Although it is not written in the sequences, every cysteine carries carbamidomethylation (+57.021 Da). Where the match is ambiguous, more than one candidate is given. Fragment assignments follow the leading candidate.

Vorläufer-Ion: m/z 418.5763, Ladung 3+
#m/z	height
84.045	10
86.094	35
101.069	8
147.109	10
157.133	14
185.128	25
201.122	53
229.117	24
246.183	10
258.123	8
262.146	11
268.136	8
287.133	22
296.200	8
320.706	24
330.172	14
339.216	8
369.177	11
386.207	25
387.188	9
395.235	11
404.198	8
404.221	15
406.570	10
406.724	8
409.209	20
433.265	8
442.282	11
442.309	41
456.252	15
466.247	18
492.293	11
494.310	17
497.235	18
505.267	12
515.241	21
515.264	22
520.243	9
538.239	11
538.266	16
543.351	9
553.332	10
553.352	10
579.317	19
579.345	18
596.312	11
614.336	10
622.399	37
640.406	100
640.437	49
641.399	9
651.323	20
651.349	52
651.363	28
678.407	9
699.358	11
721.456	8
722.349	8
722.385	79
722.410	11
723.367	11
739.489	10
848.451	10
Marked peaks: 84.045 immonium Q-17; 86.094 immonium L/I; 201.122 a2; 229.117 b2; 246.183 y2; 287.133 internal TGQ; 296.200 internal PVV; 320.706 y6^2+; 330.172 b3; 369.177 b4-18; 386.207 internal TGQV; 387.188 b4; 442.309 y4; 497.235 b5-18; 515.241 b5; 543.351 y5; 596.312 b6-18; 622.399 y6-18; 640.406 y6; 721.456 y7-18
Candidate peptides:
1) DLTGQVPTPVVK - almost certain
Chemical formula: C56H96N14O18
Intensity explained: 42%
Species: Homo sapiens
Stretches of unproven order: D1-L2, P9-V10, V11-K12

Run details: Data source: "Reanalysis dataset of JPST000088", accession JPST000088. Taxon: Homo sapiens. The peptides come from proteins digested with trypsin. The spectra were recorded on TripleTOF 5600.